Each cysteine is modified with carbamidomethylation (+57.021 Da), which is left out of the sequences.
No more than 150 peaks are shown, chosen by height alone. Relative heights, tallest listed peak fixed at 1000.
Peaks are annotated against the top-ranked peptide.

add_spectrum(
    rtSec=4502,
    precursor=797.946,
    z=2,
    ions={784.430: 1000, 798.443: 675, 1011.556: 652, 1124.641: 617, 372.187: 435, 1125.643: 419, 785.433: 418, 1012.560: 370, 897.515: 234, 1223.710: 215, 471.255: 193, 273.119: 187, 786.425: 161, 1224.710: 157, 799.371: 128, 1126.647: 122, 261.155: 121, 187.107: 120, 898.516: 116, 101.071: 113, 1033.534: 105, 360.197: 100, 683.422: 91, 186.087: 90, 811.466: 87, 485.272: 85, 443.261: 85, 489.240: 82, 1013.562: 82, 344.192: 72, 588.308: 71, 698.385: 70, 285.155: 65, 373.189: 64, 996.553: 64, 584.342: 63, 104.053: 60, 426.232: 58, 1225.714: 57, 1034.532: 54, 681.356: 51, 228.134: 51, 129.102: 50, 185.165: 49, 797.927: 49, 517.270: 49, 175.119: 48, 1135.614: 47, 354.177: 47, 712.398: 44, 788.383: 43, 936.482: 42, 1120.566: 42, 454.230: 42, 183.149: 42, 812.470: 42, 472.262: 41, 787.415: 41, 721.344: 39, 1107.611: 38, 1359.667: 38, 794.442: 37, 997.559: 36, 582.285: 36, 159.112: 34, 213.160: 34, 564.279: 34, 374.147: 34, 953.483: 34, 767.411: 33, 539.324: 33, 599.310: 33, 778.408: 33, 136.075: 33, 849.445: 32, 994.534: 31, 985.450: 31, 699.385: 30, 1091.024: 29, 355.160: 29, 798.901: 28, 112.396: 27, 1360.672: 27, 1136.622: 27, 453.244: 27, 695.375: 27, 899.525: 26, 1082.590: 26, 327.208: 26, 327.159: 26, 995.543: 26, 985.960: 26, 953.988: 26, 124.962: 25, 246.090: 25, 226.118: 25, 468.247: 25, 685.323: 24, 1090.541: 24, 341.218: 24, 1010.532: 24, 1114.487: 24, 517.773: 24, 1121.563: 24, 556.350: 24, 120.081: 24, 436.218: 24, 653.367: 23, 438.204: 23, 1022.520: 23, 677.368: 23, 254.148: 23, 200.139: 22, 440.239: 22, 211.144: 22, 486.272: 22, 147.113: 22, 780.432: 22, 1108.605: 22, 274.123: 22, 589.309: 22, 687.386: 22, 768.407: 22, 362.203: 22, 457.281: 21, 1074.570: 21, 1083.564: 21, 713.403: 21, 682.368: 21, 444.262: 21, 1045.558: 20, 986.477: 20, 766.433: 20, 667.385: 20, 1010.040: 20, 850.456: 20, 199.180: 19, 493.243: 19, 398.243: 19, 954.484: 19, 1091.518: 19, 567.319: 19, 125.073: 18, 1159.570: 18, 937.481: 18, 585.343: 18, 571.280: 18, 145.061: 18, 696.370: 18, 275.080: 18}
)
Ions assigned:
- 175.119: y1
- 360.197: y3
- 489.240: y4
- 588.308: y5
- 784.430: y7
- 897.515: y8
- 1011.556: y9
- 1124.641: y10
- 1223.710: y11
- 187.107: b2
- 372.187: b4
- 471.255: b5
- 584.342: b6
- 698.385: b7
- 811.466: b8
- 571.280: y5-NH3
- 767.411: y7-NH3
- 994.534: y9-NH3
- 1107.611: y10-NH3
- 667.385: y12-H2O 2+
- 226.118: b3-H2O
- 354.177: b4-H2O
- 355.160: b4-NH3
- 453.244: b5-H2O
- 454.230: b5-NH3
- 681.356: b7-NH3
- 794.442: b8-NH3
- 159.112: a2
- 344.192: a4
- 443.261: a5
- 145.061: int SG
- 183.149: int LP-CO
- 185.165: int VI-CO
- 186.087: int GQ
- 200.139: int QV-CO
- 211.144: int LP
- 213.160: int VI
- 228.134: int QV
- 273.119: int SGQ
- 285.155: int GQV
- 341.218: int QVI
- 101.071: imm. Q
- 274.123: int SGQ iso1
- 373.189: b4 iso1
- 444.262: a5 iso1
- 472.262: b5 iso1
- 585.343: b6 iso1
- 589.309: y5 iso1
- 699.385: b7 iso1
- 768.407: y7-NH3 iso1
- 785.433: y7 iso1
- 812.470: b8 iso1
- 898.516: y8 iso1
- 899.525: y8 iso2
- 995.543: y9-NH3 iso1
- 1012.560: y9 iso1
- 1013.562: y9 iso2
- 1108.605: y10-NH3 iso1
- 1125.643: y10 iso1
- 1126.647: y10 iso2
- 1224.710: y11 iso1
- 1225.714: y11 iso2
Proposed peptides:
1) VSGQVINLPVVEGQR (99%)
Mods: none
Theoretical neutral mass: 1593.8839 Da
Explained intensity: 67%
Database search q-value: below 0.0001
Observed mass: 1593.877 Da
Stretches of unproven order: V1-S2, G3-Q4, P9-V10, G13-Q14
Looks chimeric with: MNQLSDRLNSLSPSATLAMSQK, 3+, precursor 798.07. Ions: y1 147.113, b2 246.090, y3 362.203, b3 374.147, y4 493.243, y5 564.279, y6 677.368, y7 778.408, y8 849.445, y9 936.482, y10 1033.534, y11 1120.566, b12 1359.667

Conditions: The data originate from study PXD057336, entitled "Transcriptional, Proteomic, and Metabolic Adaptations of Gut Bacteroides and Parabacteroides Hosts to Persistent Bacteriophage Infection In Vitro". Proteins were proteolysed with trypsin. The instrument in this experiment was Orbitrap Exploris 480; ions were fragmented by HCD.